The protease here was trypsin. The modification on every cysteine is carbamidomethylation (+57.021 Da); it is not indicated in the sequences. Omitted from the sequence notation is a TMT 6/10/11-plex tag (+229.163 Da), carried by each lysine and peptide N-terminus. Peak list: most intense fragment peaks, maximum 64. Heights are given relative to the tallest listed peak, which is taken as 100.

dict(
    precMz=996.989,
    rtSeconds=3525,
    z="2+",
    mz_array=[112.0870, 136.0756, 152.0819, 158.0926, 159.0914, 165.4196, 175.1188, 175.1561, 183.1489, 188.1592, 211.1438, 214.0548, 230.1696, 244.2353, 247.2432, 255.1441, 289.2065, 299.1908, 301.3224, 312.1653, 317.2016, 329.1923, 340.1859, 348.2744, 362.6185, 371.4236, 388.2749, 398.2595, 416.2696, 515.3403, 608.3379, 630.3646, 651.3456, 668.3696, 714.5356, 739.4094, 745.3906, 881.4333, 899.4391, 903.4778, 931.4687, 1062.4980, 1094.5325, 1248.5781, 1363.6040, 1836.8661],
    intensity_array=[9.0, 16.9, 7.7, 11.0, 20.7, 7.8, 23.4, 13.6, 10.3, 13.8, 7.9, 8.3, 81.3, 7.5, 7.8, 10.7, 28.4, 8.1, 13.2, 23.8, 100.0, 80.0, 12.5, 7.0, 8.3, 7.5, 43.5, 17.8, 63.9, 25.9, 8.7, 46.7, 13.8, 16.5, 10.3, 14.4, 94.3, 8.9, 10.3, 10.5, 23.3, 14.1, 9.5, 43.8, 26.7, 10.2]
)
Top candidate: SVVDDWYCAPLEGPR (prob. 99%)
Modified residues: only the fixed ones
Calculated monoisotopic mass: 1991.9614 Da
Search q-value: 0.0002
Order not shown by the fragments: P10-E12, G13-P14
Peak assignments: {"112.0870": "imm R-17", "136.0756": "imm Y", "158.0926": "y1-17", "159.0914": "imm W", "175.1188": "y1", "183.1489": "internal PL-28", "211.1438": "internal PL", "230.1696": "intact tag", "255.1441": "y2-17", "289.2065": "a1", "312.1653": "y3-17", "317.2016": "b1", "329.1923": "y3", "340.1859": "internal PLE", "388.2749": "a2", "398.2595": "b2-18", "416.2696": "b2", "515.3403": "b3", "630.3646": "b4", "651.3456": "y6-17", "668.3696": "y6", "739.4094": "y7", "745.3906": "b5", "881.4333": "y8-18", "899.4391": "y8", "903.4778": "a6", "931.4687": "b6", "1062.4980": "y9", "1094.5325": "b7", "1248.5781": "y10", "1363.6040": "y11"}